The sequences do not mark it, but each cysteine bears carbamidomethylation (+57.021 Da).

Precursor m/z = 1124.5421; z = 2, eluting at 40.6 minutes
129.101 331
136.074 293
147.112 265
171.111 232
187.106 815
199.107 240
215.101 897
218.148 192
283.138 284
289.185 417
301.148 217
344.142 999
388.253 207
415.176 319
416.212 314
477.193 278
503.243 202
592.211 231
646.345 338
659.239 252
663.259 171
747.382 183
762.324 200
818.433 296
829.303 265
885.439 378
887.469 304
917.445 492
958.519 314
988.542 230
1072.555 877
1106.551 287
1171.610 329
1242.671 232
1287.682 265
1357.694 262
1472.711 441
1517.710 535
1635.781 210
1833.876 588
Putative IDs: {"DVEAPTYDDAVNAQIEEVAAK": 0.90}
Modifications: none
Formula: C96H150N24O38
Cleavages seen: 16 of 20
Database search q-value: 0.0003
Residues the ladder does not order: D1-V2, P5-T6, Q14-I15
Ions assigned:
129.101 331 y1-18
136.074 293 imm(Y)
147.112 265 y1
171.111 232 internal AV
187.106 815 a2
199.107 240 internal PT
215.101 897 b2
218.148 192 y2
283.138 284 ?
289.185 417 y3
301.148 217 ?
344.142 999 b3
388.253 207 y4
415.176 319 b4
416.212 314 ?
477.193 278 internal PTYD
503.243 202 ?
592.211 231 ?
646.345 338 y6
659.239 252 ?
663.259 171 internal PTYDDA
747.382 183 ?
762.324 200 ?
818.433 296 ?
829.303 265 ?
885.439 378 ?
887.469 304 y8
917.445 492 y17^2
958.519 314 y9
988.542 230 ?
1072.555 877 y10
1106.551 287 ?
1171.610 329 y11
1242.671 232 y12
1287.682 265 ?
1357.694 262 y13
1472.711 441 y14
1517.710 535 ?
1635.781 210 y15
1833.876 588 y17

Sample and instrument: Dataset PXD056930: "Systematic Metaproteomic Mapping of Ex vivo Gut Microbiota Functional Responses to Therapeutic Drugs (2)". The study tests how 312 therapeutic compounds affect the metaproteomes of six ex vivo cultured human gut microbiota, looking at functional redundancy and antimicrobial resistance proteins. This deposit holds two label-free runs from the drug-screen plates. Sample details: organism: human gut metagenome; material: feces (ex vivo cultured gut microbiota). The protease here was trypsin. Instrument used: Orbitrap Exploris 480. Fragmentation used: HCD.